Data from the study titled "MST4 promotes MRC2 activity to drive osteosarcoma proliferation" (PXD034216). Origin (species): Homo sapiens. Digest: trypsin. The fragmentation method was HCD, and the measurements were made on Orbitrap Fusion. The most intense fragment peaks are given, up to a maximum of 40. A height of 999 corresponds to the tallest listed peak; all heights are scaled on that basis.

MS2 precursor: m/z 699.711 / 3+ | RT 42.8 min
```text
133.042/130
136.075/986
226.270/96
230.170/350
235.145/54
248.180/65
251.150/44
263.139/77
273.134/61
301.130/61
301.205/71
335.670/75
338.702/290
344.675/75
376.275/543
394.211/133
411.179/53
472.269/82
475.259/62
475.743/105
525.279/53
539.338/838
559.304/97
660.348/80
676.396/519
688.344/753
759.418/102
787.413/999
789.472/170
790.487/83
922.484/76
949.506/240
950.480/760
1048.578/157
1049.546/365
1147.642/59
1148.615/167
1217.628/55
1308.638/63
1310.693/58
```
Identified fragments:
376.275 y1
539.338 y2
676.396 y3
338.702 y3^2+
789.472 y4
949.506 y5
475.259 y5^2+
1048.578 y6
1147.642 y7
1310.693 y8
301.205 b1
472.269 b3
559.304 b4
688.344 b5
787.413 b6
950.480 b7
1049.546 b8
1148.615 b9
1308.638 b10
660.348 a5
759.418 a6
922.484 a7
235.145 internal-VY-28
251.150 internal-LH
263.139 internal-VY
273.134 internal-HY-28
301.130 internal-HY
411.179 internal-C[Carbamidomethyl]LH
133.042 immonium C(cam)
136.075 immonium Y
230.170 whole tag
Proposed peptides: {"[TMT6plex]-AGNSEVYVVC[Carbamidomethyl]LHYK[TMT6plex]": "99%"}
Modifications: a TMT 6/10/11-plex tag on the N-terminus, carbamidomethylation on C10 and a TMT 6/10/11-plex tag on K14; Matched intensity: 92%; Cleavages seen: 12 of 13; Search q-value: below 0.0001; From protein: Cap-specific mRNA (nucleoside-2'-O-)-methyltransferase 2 (CMTR2, Q8IYT2); Residues the ladder does not order: G2-N3